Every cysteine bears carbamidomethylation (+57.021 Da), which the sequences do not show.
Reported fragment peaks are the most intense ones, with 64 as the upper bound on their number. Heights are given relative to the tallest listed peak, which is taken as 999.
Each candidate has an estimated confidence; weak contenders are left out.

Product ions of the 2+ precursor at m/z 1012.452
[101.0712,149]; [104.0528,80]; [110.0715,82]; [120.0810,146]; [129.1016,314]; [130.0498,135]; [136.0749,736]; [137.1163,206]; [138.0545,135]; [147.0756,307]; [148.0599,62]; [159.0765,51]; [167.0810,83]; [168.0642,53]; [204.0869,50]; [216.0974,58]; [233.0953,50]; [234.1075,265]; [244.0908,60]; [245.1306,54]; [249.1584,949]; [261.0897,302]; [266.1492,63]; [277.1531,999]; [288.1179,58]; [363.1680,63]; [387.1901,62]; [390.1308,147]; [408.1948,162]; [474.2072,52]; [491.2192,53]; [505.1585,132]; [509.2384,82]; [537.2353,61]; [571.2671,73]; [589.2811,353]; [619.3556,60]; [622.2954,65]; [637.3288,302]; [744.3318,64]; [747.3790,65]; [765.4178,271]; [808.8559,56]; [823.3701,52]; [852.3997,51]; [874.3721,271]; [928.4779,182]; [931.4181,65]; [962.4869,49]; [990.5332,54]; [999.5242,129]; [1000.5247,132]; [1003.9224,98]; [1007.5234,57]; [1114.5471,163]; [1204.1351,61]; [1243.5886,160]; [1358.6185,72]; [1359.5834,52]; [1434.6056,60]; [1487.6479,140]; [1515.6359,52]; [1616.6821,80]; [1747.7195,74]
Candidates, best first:
#1 YLMEEDEDAYKKQFSQ	0.99
Modified residues: none | Molecular formula: C89H130N20O32S | Calculated monoisotopic mass: 2022.8881 Da | Explained intensity: 75% | Bonds covered: 13 of 15 | Species: Homo sapiens | Precursor neutral mass: 2022.889 Da | Stretches of unproven order: Y1-L2, Q13-F14
What each peak is:
[101.0712,149] (Q immonium); [104.0528,80] (M immonium); [110.0715,82] (?); [120.0810,146] (F immonium); [129.1016,314] (?); [130.0498,135] (y1-NH3); [136.0749,736] (Y immonium); [137.1163,206] (?); [138.0545,135] (?); [147.0756,307] (y1); [148.0599,62] (?); [159.0765,51] (?); [167.0810,83] (?); [168.0642,53] (?); [204.0869,50] (?); [216.0974,58] (y2-H2O); [233.0953,50] (internal ME-CO); [234.1075,265] (y2); [244.0908,60] (?); [245.1306,54] (internal LM); [249.1584,949] (a2); [261.0897,302] (internal ME); [266.1492,63] (?); [277.1531,999] (b2); [288.1179,58] (?); [363.1680,63] (y3-H2O); [387.1901,62] (?); [390.1308,147] (internal MEE); [408.1948,162] (b3); [474.2072,52] (?); [491.2192,53] (y4-H2O); [505.1585,132] (internal MEED); [509.2384,82] (y4); [537.2353,61] (b4); [571.2671,73] (?); [589.2811,353] (?); [619.3556,60] (?); [622.2954,65] (y10++); [637.3288,302] (y5); [744.3318,64] (y12++); [747.3790,65] (?); [765.4178,271] (y6); [808.8559,56] (y13++); [823.3701,52] (?); [852.3997,51] (?); [874.3721,271] (y14++); [928.4779,182] (y7); [931.4181,65] (?); [962.4869,49] (?); [990.5332,54] (?); [999.5242,129] (y8); [1000.5247,132] (y8 M+1); [1003.9224,98] (prec-NH3++); [1007.5234,57] (?); [1114.5471,163] (y9); [1204.1351,61] (?); [1243.5886,160] (y10); [1358.6185,72] (y11); [1359.5834,52] (?); [1434.6056,60] (?); [1487.6479,140] (y12); [1515.6359,52] (b12); [1616.6821,80] (y13); [1747.7195,74] (y14)

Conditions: Biological source: Homo sapiens. Experimental condition: material: cell lysate; method: SILAC, Q Exactive; silac pair: MCF-10A vs MCF-7. Fragment ions were generated by HCD.